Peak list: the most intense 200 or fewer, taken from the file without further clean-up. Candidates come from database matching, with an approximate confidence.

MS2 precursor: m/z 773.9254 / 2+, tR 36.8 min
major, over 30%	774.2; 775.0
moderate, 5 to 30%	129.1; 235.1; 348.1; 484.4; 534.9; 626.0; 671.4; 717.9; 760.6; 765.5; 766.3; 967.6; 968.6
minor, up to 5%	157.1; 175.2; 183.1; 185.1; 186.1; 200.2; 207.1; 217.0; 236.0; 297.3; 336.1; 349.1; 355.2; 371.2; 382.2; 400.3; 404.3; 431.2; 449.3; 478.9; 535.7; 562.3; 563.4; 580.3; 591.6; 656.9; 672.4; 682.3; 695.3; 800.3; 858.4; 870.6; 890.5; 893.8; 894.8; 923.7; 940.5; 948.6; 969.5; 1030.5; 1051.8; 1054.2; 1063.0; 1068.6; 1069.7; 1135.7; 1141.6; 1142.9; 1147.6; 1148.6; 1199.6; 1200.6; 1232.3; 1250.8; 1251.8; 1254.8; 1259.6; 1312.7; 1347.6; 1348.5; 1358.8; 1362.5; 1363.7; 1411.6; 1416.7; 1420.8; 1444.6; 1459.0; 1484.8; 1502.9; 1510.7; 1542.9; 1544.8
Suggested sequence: SFLMTPAKPAVTQR - 99%
Formula: C69H115N19O19S; Monoisotopic mass: 1545.8337 Da; Observed mass: 1545.836 Da; Order not shown by the fragments: S1-F2, P9-V11, T12-Q13
Labelled peaks: 967.6 [y9]; 968.6 [y9+i]; 348.1 [b3]; 235.1 [b2]; 671.4 [y6]; 534.9 [y10(2+)]; 484.4 [y9(2+)]; 1068.6 [y10]; 656.9 [y12(2+)]; 1069.7 [y10+i]; 207.1 [a2]; 175.2 [y1]; 580.3 [b5]; 562.3 [b5-18]; 157.1 [y1-18]; 217.0 [b2-18]; 870.6 [y8]; 400.3 [y7(2+)]; 1199.6 [y11]; 404.3 [y3]; 858.4 [b8-18]; 1312.7 [y12]

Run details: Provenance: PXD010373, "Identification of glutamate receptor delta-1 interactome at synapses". The sample analysed here came from Mus musculus. Recorded for this sample: strain: Swiss; material: brain synaptic membrane fraction; time: postnatal day 15; extract: immunoprecipitation, on-bead tryptic digest. Digestion protease: trypsin. Instrument: Orbitrap Fusion Lumos (fragmentation by HCD). Expect fragment mass errors of up to 0.5 m/z.